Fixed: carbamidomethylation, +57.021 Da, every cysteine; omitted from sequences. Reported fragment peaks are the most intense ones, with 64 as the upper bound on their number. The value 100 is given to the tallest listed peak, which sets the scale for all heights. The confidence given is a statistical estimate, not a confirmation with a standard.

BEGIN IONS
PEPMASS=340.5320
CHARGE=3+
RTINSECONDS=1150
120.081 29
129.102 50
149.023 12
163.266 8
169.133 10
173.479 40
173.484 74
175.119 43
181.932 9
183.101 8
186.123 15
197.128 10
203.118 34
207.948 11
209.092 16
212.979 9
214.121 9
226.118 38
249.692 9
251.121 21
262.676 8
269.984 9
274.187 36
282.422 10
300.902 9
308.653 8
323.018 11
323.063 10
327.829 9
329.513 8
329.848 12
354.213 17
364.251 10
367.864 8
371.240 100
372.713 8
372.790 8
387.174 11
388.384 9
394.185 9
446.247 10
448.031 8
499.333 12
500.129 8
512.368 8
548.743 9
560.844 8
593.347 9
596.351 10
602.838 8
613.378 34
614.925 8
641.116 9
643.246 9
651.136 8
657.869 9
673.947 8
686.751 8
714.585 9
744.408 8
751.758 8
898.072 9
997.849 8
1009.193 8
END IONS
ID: KFMNKPVR 99%
Mods: none; Chemical formula: C46H78N14O10S; Calculated mass: 1018.5746 Da; Cleavages seen: 7 of 7; Protein: RNA helicase (CHLRE_06g298650v5, A0A2K3DQS2); Species: Chlamydomonas reinhardtii; Order taken from the database: none
Fragment matches:
Imm-F: 120.081
y1: 175.119
y3^2: 186.123
y2: 274.187
y3-NH3: 354.213
y3: 371.240
y6^2: 372.713
y7^2: 446.247
y4: 499.333
y5-NH3: 596.351
y5: 613.378

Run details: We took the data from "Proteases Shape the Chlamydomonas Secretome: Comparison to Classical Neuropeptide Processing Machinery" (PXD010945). Sample origin: Chlamydomonas reinhardtii. The sample: material: soluble secretome of mating gametes; extract: SDS-PAGE gel slice, tryptic digest. Digestion protease: trypsin. Tandem mass spectra were obtained on Orbitrap Fusion by means of HCD fragmentation.